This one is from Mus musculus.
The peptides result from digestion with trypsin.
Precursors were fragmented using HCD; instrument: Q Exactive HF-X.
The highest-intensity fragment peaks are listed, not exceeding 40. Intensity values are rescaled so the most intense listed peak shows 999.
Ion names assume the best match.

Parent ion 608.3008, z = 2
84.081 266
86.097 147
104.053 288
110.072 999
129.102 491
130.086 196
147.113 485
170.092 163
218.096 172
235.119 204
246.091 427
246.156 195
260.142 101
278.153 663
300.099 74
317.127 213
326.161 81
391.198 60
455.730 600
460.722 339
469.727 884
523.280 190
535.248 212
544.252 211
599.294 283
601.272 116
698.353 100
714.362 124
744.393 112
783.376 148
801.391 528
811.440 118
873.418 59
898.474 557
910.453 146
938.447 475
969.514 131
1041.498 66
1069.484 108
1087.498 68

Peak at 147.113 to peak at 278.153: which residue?
With a residue mass of 131.040, methionine (M) matches the gap of 131.040.

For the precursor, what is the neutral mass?
Mass (neutral) 1214.587 Da, computed as (m/z − 1.00728) × 2.

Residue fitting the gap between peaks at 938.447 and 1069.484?
Difference 131.037, in line with methionine (M) (residue mass 131.040).

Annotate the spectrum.
y1 +K 147.113; y2 +M 278.153; y7 873.418; b4 601.272; b5 +L 714.362; b6 +S 801.391; b7 +H 938.447; b7++ 469.727; b8 +M 1069.484; b8++ 535.248; y1-H2O 129.102; y1-NH3 130.086; y2-H2O 260.142; b2-NH3 326.161; b6-H2O 783.376; b7-H2O++ 460.722; a7 910.453; a8 1041.498; precursor-H2O++ 599.294; imm K-NH3 84.081; imm L/I 86.097; imm M 104.053; imm H 110.072

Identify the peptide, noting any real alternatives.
{"WREELSHMK": 0.99}